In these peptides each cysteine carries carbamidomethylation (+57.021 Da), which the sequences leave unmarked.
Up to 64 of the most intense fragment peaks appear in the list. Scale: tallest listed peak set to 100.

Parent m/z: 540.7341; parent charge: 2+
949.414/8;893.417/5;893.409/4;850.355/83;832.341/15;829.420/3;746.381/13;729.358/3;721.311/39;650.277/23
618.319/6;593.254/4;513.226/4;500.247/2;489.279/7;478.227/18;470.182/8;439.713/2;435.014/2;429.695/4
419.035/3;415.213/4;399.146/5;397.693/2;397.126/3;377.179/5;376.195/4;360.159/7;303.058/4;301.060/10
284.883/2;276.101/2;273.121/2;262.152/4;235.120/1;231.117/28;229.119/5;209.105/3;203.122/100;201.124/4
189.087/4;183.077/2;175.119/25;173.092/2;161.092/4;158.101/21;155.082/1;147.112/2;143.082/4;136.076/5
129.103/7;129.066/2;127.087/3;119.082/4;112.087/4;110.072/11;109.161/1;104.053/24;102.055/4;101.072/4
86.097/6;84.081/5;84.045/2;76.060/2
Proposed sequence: MVEAGDTSDR - 99%
Mods: none
Chemical formula: C41H69N13O19S
Monoisotopic mass: 1079.4553 Da
Mass error: -1.6 ppm
Matched intensity: 68%
Protein match: Tar ligand binding domain-containing protein (HWQ14_16170, A0A7H8UGV2)
Residues: 69-78
Taxon: Enterobacter cloacae
Marked peaks: 84.045 is immonium E-H2O, 101.072 is internal-AG-CO, 102.055 is immonium E, 104.053 is immonium M, 112.087 is immonium R-NH3, 129.066 is internal-AG, 161.092 is internal-TS-CO, 175.119 is y1+, 189.087 is internal-TS, 201.124 is internal-VE-CO, 203.122 is a2+, 229.119 is internal-VE, 231.117 is b2+, 273.121 is y2-NH3+, 360.159 is b3+, 377.179 is y3+, 478.227 is y4+, 593.254 is y5+, 650.277 is y6+, 721.311 is y7+, 832.341 is y8-H2O+, 850.355 is y8+

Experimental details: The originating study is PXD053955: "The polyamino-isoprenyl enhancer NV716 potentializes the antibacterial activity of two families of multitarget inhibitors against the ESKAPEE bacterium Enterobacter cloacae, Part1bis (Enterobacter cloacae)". Origin (species): Enterobacter cloacae. Recorded for this sample: strain: ATCC 23355; material: cell lysate; extract: streptavidin enrichment of click-labelled proteins. Proteolysis: trypsin. Run on Q Exactive Plus. Peaks come from MaxQuant's processed lists, in which most multiply charged fragments are given as 1+.